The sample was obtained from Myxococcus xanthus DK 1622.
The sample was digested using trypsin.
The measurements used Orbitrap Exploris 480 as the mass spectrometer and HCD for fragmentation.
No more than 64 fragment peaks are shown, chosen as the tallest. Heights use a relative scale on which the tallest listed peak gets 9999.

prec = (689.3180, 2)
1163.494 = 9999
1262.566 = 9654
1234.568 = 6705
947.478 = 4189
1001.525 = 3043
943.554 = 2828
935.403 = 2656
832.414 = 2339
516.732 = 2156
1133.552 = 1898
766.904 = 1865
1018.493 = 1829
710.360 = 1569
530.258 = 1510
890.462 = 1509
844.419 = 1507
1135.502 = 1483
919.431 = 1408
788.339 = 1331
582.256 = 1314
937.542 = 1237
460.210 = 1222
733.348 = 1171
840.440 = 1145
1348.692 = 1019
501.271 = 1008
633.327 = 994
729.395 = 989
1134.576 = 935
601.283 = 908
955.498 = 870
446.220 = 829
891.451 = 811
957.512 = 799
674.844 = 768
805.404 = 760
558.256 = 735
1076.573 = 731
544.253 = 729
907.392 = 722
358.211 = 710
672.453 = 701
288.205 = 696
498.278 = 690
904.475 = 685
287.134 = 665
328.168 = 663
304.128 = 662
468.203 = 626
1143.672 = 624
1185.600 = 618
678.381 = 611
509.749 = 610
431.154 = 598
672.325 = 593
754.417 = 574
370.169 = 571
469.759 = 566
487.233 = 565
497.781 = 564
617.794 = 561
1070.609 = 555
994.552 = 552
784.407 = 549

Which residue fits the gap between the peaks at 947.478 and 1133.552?
Gap of 186.074 observed, consistent with residue mass 186.079 for tryptophan (W).

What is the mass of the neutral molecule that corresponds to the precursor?
1376.621 Da = 2 × (m/z − 1.00728).

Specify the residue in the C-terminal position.
Proline (P).

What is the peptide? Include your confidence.
DEWGGSRFPMVP (0.99)

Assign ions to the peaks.
1163.49 -> b10, 1262.57 -> b11, 1234.57 -> a11, 947.48 -> y9, 935.40 -> b8, 516.73 -> b9++, 1133.55 -> y10, 890.46 -> y8, 1135.50 -> a10, 788.34 -> b7, 582.26 -> b10++, 328.17 -> y3-H2O, 468.20 -> b8++, 431.15 -> b3

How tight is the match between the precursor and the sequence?
Theoretical m/z 689.3164; mass error +2.3 ppm.

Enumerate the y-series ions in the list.
y8, y9 and y10.

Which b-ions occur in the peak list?
b3, b7, b8, b9, b10 and b11.

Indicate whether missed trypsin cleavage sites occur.
missed=1; after R7.